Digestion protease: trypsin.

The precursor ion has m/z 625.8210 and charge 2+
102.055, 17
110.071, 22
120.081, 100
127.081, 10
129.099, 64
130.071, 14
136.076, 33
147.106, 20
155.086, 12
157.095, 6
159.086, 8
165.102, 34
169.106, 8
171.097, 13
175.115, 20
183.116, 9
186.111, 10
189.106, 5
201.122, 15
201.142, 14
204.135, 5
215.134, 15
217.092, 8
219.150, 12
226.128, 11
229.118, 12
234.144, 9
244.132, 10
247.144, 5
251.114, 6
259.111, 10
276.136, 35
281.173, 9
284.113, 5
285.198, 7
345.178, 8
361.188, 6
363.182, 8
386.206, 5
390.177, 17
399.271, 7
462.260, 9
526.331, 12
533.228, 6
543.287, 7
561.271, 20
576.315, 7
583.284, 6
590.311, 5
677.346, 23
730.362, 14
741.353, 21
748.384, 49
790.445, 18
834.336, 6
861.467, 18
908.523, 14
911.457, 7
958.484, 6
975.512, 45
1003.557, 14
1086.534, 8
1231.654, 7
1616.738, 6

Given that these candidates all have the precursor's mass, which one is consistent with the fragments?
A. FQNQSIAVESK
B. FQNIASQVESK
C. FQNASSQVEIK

B fits best.

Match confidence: confident
Assigned peaks: 234.144 y2; 462.260 y4; 590.311 y5; 677.346 y6; 748.384 y7; 861.467 y8; 975.512 y9; 276.136 b2; 390.177 b3; 345.178 y3-H2O; 958.484 y9-NH3; 543.287 y10-H2O^2; 259.111 b2-NH3; 386.206 int. NIAS; 102.055 imm E; 120.081 imm F